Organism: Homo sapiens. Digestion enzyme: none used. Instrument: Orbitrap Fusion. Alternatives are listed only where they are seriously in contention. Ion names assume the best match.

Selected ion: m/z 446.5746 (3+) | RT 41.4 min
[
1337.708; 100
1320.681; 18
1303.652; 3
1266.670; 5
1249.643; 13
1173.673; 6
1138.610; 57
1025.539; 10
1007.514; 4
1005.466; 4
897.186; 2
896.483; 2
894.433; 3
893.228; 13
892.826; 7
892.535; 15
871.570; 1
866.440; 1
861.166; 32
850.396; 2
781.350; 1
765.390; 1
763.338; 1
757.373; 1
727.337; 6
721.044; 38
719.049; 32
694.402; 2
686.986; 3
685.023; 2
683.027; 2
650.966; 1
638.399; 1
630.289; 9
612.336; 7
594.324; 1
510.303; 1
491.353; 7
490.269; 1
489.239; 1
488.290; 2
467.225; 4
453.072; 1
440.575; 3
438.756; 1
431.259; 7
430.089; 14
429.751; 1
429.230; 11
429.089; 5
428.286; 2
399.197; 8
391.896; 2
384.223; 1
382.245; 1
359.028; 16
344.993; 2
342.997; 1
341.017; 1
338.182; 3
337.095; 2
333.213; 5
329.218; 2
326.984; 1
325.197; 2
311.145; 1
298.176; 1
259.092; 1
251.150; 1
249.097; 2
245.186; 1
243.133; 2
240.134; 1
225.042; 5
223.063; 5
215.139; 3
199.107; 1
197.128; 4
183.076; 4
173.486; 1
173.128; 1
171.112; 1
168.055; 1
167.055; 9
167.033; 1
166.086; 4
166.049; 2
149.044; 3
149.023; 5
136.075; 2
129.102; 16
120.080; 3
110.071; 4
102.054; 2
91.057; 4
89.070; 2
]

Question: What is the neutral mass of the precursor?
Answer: 1336.702 Da, found by subtracting 1.00728 from the m/z and multiplying the difference by 3.

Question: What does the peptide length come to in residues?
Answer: It contains 11 residues.

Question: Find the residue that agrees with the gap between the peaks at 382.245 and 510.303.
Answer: The residue matching the gap of 128.058 is glutamine (Q), residue mass 128.059.

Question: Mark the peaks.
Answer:
ion	m/z
precursor+	1337.708
y9+	1138.610
y10-NH3+	1249.643
y10+	1266.670
Imm-H	110.071
y8-H2O+	1007.514
b2-NH3+	183.076
y7+	896.483
Imm-E	102.054
y3+	382.245
y6++	384.223
y2+	245.186
y5+	638.399
y4+	510.303

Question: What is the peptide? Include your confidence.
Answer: AQLEEEKQHLL, 0.99

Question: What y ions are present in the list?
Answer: y2, y3, y4, y5, y6, y7, y9 and y10.